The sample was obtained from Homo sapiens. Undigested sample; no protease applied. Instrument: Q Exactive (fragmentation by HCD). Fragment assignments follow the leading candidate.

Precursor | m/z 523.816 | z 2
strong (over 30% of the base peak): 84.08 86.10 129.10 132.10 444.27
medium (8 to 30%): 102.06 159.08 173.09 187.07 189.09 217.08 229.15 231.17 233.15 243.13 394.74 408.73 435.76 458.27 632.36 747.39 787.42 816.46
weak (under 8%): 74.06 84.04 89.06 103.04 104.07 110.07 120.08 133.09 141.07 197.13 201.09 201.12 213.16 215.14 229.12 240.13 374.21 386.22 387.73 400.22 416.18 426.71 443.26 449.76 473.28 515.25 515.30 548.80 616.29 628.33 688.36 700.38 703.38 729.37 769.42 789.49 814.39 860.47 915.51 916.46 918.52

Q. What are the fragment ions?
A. 132.10 y1; 231.17 y2; 789.49 y7; 918.52 y8; 443.26 b4; 703.38 b6; 816.46 b7; 408.73 b7^2+; 458.27 b8^2+; 213.16 y2-18; 240.13 b2-18; 400.22 b7-17^2+; 449.76 b8-17^2+; 515.30 prec-17^2+; 374.21 internal PYL; 473.28 internal PYLV; 84.04 imm E-18; 84.08 imm K-17; 86.10 imm L/I; 102.06 imm E

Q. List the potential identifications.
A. KEGKPYLVL
Certainty: confident

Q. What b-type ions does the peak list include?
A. b4, b6, b7 and b8.

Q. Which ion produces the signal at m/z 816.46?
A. The signal at m/z 816.46 corresponds to b7, namely the first 7 residues (KEGKPYL), charge 1+.

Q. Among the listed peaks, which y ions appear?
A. y1, y2, y7 and y8.